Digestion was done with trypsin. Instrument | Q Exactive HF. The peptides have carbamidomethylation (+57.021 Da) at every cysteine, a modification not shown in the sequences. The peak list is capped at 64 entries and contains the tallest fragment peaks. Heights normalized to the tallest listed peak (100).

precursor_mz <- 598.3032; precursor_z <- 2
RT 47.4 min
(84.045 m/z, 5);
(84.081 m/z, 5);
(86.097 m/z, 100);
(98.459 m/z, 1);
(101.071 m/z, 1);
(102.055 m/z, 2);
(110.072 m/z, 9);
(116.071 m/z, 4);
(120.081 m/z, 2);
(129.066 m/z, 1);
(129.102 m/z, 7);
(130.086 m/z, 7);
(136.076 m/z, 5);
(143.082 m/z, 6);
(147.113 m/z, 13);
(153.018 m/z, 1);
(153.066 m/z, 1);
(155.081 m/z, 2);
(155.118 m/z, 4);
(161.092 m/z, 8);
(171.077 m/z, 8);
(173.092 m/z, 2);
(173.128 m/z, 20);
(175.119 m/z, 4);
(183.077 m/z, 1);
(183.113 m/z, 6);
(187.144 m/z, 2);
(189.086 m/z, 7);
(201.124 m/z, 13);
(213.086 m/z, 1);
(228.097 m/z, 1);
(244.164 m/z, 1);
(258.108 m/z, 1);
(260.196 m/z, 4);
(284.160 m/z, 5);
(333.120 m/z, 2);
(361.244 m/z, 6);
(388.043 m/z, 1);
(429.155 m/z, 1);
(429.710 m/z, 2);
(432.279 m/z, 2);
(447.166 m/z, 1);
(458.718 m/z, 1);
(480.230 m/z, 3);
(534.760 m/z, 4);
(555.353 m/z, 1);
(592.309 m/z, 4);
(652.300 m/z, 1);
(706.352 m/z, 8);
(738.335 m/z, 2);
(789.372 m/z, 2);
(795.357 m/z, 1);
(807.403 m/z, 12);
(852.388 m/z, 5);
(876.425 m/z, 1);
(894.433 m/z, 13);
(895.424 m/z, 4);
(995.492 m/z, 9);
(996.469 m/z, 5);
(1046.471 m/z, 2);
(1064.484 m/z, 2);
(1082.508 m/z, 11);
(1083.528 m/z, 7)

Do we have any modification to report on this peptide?
No modifications to list.

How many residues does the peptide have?
The peptide is 11 residues long.

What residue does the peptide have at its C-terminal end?
Lysine, symbol K.

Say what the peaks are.
147.113 (y1); 260.196 (y2); 361.244 (y3); 432.279 (y4); 592.309 (y5); 706.352 (y6); 807.403 (y7); 894.433 (y8); 995.492 (y9); 1082.508 (y10); 201.124 (b2); 129.102 (y1-H2O); 130.086 (y1-NH3); 876.425 (y8-H2O); 183.113 (b2-H2O); 284.160 (b3-H2O); 173.128 (a2); 155.081 (internal-AT-H2O); 161.092 (internal-ST-CO); 171.077 (internal-ST-H2O); 173.092 (internal-AT); 189.086 (internal-ST); 333.120 (internal-CAT); 447.166 (internal-TNCA); 84.081 (imm(K-NH3)); 86.097 (imm(L/I))

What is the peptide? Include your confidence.
- ISTSTNCATIK | near certain, 99%

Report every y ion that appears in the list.
y1, y2, y3, y4, y5, y6, y7, y8, y9 and y10.

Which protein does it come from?
Non-specific lipid-transfer protein (LOC100817318, C6TFC1), residues 111 to 121 (other genes whose proteins hold it: 2).